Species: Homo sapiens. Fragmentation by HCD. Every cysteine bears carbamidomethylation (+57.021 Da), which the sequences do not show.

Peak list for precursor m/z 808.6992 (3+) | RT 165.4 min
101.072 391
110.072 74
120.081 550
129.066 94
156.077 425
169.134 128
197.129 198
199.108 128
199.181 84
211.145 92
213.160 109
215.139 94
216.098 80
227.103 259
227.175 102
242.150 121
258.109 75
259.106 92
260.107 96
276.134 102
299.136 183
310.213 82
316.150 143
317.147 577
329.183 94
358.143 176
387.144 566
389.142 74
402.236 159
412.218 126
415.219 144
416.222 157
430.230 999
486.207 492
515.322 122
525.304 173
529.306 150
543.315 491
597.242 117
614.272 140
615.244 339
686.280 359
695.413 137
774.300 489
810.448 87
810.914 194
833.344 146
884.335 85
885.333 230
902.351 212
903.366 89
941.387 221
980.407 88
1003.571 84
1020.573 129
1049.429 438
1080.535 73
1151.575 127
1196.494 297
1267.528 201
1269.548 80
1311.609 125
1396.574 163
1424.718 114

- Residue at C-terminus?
  Histidine, i.e. H.

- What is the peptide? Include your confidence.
  TSQLIPEMQEAFFQCQVCAH
Conf.: 99%
Could also be: none found

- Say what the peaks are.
  101.072 = Imm-Q | 110.072 = Imm-H | 120.081 = Imm-F | 156.077 = y1 | 199.108 = int PE-28 | 199.181 = int LI-28 | 211.145 = int IP | 216.098 = int SQ | 227.103 = int PE | 227.175 = int LI | 242.150 = int QL | 258.109 = int QE | 260.107 = int MQ | 276.134 = int FQ | 299.136 = b3-18 | 317.147 = b3 | 329.183 = int SQL | 358.143 = int PEM | 387.144 = y3 | 402.236 = a4 | 412.218 = b4-18 | 430.230 = b4 | 486.207 = y4 | 515.322 = a5 | 525.304 = b5-18 | 543.315 = b5 | 597.242 = y5-17 | 614.272 = y5 | 615.244 = int PEMQE | 686.280 = int PEMQEA | 774.300 = y6 | 885.333 = y7-17 | 902.351 = y7 | 941.387 = y15^2 | 1049.429 = y8 | 1196.494 = y9 | 1267.528 = y10 | 1396.574 = y11

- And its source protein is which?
  DNA replication licensing factor MCM4 (MCM4, P33991), residues 292 to 311.

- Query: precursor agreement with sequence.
  Theoretical m/z 808.6976; mass error +2.0 ppm.

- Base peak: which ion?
  The ion b4 accounts for m/z 430.230: the first 4 residues (TSQL), charge 1+.

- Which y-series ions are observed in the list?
  y1, y3, y4, y5, y6, y7, y8, y9, y10, y11 and y15.